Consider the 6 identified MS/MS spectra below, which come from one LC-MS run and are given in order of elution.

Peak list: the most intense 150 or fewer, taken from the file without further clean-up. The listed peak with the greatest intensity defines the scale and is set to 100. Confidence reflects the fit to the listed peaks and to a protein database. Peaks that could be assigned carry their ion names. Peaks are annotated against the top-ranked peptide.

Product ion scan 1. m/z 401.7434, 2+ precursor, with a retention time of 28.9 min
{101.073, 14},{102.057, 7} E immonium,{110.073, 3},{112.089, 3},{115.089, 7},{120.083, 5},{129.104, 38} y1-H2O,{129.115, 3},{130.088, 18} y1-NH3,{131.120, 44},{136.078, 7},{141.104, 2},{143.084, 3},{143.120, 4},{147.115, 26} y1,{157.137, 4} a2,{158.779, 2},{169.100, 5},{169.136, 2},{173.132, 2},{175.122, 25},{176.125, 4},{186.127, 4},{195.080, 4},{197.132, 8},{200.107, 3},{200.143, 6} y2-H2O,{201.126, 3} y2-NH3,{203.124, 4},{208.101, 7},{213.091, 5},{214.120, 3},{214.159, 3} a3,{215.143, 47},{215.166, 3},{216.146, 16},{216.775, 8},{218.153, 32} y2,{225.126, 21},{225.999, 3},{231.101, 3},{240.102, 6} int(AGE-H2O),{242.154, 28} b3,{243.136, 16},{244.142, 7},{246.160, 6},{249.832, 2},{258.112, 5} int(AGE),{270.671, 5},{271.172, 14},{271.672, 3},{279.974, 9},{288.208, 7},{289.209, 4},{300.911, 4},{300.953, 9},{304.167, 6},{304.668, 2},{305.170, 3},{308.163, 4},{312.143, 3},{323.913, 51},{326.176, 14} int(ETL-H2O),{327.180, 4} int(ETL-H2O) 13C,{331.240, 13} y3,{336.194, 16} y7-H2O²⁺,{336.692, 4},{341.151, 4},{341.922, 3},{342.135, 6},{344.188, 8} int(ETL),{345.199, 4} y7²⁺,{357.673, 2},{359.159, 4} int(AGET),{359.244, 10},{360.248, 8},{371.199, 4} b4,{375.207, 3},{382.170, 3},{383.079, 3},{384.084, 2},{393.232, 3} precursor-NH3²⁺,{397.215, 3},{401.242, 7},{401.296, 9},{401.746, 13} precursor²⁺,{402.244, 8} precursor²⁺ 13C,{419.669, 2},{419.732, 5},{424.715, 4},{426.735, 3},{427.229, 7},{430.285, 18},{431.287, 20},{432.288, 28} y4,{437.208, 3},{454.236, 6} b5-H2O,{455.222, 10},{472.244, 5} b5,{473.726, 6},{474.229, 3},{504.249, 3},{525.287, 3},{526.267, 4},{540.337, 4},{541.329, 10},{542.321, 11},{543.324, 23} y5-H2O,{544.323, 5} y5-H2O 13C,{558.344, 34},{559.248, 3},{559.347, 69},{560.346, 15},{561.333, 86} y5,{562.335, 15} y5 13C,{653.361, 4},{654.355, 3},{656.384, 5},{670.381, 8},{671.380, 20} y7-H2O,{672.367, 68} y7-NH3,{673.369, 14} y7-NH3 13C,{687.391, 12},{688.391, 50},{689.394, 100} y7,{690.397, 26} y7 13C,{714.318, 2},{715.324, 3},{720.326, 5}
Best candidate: LAGETLAK (99%)
Likely interfering peptide: IEQAALR/2 at m/z 400.74, with 175.122 y1, 243.136 b2, 288.208 y2, 359.244 y3, 430.285 y4, 558.344 y5, 687.391 y6

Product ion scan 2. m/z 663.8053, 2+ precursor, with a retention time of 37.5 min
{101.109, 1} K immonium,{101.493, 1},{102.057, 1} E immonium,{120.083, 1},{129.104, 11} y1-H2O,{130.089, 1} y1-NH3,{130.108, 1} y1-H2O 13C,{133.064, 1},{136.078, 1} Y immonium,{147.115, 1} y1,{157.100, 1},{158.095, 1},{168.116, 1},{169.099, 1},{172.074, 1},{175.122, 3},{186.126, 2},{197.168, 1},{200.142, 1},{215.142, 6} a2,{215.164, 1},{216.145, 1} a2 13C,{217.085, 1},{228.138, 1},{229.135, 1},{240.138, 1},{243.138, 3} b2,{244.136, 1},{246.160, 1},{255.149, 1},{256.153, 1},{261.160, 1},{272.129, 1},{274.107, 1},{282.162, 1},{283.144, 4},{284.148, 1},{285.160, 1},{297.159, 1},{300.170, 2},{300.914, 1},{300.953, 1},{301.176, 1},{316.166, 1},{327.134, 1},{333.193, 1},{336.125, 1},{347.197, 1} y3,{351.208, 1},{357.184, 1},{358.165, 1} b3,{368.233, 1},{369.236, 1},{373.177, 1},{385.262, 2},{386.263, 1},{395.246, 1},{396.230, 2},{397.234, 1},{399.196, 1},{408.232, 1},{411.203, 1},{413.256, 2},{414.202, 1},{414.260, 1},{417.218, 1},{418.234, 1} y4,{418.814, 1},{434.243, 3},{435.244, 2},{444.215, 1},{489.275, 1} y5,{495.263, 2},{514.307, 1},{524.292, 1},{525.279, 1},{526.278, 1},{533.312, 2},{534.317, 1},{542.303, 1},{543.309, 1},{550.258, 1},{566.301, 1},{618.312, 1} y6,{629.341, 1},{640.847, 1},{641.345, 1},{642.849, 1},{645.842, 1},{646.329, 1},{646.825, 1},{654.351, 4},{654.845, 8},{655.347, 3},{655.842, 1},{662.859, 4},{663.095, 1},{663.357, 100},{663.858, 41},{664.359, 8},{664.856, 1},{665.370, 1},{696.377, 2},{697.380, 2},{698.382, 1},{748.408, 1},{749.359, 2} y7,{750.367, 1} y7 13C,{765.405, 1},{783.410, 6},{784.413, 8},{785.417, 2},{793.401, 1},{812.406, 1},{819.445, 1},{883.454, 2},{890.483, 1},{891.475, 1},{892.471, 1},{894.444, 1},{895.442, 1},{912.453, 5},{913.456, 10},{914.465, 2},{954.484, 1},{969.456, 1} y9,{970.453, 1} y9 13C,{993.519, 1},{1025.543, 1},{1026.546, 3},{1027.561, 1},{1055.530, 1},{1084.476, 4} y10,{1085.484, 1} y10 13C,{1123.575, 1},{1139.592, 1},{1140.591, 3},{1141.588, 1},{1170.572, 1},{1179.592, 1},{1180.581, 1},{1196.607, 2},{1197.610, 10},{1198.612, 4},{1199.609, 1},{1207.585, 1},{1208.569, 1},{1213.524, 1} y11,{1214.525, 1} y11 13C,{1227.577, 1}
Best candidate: IEDGYMEAAAEK (90%)
Likely interfering peptide: KGNLESYVTSAR/2 at m/z 662.86, with 175.122 y1, 186.126 b2, 246.160 y2, 300.170 b3, 333.193 y3, 413.256 b4, 434.243 y4, 533.312 y5, 542.303 b5, 696.377 y6, 783.410 y7, 891.475 b8, 912.453 y8, 1025.543 y9, 1139.592 y10, 1196.607 y11

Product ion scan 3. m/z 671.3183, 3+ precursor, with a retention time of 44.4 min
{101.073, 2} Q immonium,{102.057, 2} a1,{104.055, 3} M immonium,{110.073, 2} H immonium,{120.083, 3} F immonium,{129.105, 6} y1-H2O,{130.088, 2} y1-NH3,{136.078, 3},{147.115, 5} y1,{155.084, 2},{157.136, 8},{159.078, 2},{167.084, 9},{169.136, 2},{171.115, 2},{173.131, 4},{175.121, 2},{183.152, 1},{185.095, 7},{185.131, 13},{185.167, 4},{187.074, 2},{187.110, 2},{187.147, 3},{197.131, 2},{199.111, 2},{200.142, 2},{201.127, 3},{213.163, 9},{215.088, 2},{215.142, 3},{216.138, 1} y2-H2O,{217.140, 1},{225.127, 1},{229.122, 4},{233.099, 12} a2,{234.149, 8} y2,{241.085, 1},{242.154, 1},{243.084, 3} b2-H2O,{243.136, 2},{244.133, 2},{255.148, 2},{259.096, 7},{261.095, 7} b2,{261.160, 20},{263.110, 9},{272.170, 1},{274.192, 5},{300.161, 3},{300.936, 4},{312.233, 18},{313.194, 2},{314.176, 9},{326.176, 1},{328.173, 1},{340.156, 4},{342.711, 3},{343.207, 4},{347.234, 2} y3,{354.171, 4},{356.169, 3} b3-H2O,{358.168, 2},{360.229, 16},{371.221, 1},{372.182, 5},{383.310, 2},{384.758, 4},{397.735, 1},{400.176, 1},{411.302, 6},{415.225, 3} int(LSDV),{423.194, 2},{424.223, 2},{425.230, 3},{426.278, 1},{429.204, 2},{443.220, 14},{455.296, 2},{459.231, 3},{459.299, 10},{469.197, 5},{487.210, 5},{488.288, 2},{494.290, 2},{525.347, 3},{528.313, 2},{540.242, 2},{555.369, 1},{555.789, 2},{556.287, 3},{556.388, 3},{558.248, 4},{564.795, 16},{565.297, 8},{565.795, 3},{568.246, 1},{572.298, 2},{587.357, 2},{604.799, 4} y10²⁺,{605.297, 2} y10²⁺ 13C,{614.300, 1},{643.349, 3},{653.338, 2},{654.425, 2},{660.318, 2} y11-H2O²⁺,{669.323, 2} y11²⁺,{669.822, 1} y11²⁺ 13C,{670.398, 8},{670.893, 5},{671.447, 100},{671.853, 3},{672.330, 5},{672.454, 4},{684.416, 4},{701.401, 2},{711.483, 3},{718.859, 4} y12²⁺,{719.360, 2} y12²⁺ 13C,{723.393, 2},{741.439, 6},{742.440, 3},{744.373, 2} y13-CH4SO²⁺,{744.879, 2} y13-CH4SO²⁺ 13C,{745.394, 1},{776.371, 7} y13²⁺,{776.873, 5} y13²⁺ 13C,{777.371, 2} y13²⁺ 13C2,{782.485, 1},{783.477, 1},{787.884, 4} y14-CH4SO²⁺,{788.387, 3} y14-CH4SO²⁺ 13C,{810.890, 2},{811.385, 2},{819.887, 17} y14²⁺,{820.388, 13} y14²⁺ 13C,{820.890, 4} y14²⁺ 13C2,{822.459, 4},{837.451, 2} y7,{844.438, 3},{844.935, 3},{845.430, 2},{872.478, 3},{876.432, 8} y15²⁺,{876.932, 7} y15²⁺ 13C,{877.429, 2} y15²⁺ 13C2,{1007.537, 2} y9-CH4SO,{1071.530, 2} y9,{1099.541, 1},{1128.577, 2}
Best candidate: EMLSDVEHSM[Oxidation]TQNFISK (99%)

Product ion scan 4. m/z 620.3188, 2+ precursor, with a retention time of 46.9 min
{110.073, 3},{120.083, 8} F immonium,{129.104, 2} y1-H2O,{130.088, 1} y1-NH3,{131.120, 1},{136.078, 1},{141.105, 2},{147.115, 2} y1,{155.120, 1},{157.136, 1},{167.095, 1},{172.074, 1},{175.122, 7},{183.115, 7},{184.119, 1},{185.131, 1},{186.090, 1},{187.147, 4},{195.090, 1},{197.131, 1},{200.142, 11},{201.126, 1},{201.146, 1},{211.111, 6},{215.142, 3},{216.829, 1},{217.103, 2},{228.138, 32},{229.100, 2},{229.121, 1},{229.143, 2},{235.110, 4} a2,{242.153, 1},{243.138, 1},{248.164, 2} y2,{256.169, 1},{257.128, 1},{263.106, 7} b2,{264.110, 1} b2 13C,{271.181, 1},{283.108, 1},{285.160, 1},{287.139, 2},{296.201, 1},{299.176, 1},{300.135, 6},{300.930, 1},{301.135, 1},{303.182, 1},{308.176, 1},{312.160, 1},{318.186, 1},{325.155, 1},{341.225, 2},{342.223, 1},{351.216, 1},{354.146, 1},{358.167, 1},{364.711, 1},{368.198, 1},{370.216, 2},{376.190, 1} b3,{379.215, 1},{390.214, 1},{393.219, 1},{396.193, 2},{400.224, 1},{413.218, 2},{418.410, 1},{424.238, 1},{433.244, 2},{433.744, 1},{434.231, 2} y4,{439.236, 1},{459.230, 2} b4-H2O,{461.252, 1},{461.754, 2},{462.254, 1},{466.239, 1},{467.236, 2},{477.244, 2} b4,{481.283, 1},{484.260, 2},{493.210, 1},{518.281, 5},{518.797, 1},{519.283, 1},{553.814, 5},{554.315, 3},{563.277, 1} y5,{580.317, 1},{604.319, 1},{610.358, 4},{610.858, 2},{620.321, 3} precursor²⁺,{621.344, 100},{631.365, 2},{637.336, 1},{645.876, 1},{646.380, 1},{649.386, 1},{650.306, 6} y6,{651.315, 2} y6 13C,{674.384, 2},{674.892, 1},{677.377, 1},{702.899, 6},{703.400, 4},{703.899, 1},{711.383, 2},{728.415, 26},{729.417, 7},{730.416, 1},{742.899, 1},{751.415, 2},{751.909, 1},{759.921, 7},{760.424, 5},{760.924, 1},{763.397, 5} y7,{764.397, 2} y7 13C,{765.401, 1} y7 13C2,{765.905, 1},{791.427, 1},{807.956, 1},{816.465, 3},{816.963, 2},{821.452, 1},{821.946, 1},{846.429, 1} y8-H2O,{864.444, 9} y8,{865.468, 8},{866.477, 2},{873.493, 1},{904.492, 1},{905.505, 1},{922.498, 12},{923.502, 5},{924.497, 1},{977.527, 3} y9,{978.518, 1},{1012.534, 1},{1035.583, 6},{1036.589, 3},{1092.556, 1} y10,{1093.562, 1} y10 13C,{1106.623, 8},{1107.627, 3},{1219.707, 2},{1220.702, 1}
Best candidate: FDITLSEGETK (99%)

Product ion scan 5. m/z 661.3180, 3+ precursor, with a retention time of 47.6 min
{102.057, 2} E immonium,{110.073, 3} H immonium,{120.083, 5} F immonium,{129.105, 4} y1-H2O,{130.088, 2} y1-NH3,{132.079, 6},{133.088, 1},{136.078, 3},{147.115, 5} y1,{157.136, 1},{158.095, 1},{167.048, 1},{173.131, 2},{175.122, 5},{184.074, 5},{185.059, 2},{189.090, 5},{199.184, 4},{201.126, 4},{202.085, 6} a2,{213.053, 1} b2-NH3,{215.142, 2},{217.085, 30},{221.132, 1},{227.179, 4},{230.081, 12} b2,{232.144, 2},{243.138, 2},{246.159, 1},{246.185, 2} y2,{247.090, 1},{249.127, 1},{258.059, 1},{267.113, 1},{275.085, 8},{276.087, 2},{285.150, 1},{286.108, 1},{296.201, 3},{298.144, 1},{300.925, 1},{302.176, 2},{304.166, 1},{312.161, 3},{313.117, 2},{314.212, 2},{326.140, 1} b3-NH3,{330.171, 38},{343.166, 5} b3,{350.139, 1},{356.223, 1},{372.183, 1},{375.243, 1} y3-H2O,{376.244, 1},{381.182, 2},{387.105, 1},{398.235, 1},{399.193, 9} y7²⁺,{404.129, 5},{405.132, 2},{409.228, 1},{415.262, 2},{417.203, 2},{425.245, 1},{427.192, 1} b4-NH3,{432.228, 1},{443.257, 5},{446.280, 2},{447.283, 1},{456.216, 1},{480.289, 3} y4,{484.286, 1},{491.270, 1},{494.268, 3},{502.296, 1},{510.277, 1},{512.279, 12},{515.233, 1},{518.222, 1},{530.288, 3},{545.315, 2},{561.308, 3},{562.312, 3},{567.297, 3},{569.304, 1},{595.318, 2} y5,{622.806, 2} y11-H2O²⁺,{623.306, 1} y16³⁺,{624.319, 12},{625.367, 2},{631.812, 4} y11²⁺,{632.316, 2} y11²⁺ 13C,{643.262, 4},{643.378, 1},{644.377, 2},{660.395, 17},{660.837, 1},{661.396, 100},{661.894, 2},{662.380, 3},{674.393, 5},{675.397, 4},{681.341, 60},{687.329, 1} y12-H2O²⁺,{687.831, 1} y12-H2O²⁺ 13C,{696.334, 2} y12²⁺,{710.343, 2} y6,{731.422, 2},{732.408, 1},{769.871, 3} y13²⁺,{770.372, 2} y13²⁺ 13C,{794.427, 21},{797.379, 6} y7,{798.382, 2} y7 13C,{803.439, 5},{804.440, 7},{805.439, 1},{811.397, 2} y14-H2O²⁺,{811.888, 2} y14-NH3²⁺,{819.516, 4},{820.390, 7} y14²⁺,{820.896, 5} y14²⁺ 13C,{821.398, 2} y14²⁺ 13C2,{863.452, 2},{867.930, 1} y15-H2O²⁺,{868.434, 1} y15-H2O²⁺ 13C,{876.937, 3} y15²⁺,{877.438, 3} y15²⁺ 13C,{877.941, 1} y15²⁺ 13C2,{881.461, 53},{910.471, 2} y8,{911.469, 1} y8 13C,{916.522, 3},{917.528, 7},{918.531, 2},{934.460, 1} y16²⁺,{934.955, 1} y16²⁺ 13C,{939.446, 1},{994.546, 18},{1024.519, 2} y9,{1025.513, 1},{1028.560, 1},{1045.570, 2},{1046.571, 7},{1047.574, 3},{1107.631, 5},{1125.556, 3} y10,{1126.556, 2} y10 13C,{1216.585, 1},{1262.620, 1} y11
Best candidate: NDLTFEHTNISDDSFVK (99%)
Likely interfering peptide: NC[Carbamidomethyl]ELELDTLGR/2 at m/z 660.33, with 175.122 y1, 232.144 y2, 275.085 b2, 404.129 b3, 446.280 y4, 561.308 y5, 674.393 y6, 803.439 y7, 916.522 y8, 1045.570 y9

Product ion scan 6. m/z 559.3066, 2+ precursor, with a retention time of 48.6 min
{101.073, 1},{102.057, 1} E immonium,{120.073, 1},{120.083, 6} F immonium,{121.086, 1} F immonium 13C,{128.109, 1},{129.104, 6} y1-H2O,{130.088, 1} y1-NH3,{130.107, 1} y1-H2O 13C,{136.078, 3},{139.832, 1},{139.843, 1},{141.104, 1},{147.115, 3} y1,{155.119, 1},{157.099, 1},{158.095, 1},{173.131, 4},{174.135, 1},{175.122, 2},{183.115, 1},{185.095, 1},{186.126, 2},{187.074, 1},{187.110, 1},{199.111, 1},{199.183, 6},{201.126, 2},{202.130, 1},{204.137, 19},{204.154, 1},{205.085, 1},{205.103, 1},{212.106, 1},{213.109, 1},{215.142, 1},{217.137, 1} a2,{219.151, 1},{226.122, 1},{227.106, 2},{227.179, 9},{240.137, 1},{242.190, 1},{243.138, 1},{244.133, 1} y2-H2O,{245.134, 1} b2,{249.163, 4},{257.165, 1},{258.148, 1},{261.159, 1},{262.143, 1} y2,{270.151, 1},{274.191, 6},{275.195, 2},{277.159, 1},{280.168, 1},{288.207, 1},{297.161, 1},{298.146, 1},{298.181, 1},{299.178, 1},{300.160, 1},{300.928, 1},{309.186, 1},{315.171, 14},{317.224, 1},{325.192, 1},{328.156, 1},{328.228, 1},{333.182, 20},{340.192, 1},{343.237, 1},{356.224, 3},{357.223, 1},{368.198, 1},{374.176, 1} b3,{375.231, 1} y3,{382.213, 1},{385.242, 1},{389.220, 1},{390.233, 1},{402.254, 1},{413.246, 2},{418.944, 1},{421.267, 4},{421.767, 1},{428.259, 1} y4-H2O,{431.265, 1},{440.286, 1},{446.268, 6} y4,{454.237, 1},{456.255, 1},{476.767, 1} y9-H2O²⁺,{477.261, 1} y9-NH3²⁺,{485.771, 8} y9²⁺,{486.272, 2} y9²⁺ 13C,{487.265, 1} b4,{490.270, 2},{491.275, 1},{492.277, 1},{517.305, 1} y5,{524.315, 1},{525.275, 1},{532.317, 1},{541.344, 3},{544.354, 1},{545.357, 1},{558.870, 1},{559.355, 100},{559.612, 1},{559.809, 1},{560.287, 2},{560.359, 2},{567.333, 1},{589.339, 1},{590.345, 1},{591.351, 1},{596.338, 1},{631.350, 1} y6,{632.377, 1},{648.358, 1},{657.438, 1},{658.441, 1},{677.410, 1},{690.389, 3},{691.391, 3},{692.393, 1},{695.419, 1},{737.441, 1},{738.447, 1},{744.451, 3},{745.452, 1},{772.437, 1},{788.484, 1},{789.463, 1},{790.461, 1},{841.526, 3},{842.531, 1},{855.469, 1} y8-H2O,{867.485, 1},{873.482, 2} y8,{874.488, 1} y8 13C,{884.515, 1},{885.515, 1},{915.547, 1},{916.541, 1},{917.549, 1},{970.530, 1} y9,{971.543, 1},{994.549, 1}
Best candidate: FPELNAALDK (99%)
Likely interfering peptide: LKNPNLGFVTVTDVR/3 at m/z 558.33, with 175.122 y1, 242.190 b2, 274.191 y2, 389.220 y3, 490.270 y4, 567.333 b5, 589.339 y5, 690.389 y6, 737.441 b7, 789.463 y7, 884.515 b8

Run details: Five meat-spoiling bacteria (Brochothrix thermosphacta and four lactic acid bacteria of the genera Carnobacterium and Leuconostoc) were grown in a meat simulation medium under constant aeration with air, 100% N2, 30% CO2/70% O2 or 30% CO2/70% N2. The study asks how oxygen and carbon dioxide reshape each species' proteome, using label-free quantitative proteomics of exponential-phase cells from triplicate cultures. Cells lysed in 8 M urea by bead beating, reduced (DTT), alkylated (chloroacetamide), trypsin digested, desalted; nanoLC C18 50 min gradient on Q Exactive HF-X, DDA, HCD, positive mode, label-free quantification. The sample: material: bacterial cells; medium: meat simulation medium; time: exponential growth phase. The peptides come from proteins digested with trypsin. MS/MS on Q Exactive HF-X, fragmentation by HCD.